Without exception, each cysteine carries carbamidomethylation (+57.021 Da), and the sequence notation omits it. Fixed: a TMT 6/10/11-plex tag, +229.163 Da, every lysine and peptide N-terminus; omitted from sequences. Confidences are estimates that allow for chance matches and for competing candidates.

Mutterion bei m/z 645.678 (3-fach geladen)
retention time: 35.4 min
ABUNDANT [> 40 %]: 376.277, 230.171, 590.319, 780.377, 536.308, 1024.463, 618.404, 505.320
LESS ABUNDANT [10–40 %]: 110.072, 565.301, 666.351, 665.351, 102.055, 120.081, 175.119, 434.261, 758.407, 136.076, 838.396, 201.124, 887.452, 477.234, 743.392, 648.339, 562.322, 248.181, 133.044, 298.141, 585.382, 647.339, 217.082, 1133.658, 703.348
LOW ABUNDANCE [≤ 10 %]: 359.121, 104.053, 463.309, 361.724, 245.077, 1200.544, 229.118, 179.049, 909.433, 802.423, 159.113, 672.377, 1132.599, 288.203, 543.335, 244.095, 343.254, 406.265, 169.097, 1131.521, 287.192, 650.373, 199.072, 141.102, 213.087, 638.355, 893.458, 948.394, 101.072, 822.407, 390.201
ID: CSLPAEEDSVLEK [firm, 99%]
PTMs: only the fixed ones
Molecular formula: C77[13C]8H141N17[15N]2O29S
Theoretical neutral mass: 1934.0072 Da
Bonds covered: 9 of 12
Protein match: Microtubule-associated protein 4 (MAP4, P27816)
Annotated peaks: y1+ 376.277, y2+ 505.320, y3+ 618.404, b1+ 390.201, b2+ 477.234, b3+ 590.319, b5+ 758.407, b6+ 887.452, b8+ 1131.521, b9-H2O+ 1200.544, a3+ 562.322, int PAE 298.141, immonium E 102.055, immonium C(cam) 133.044, intact tag 230.171

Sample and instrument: Sample origin: Homo sapiens. The sample: run type: fraction series; material: synovial tissue; mixed groups: rheumatoid arthritis pools and osteoarthritis pools; extract: high pH reversed-phase peptide fraction. Digested with trypsin. Precursors were fragmented using HCD; instrument: Q Exactive.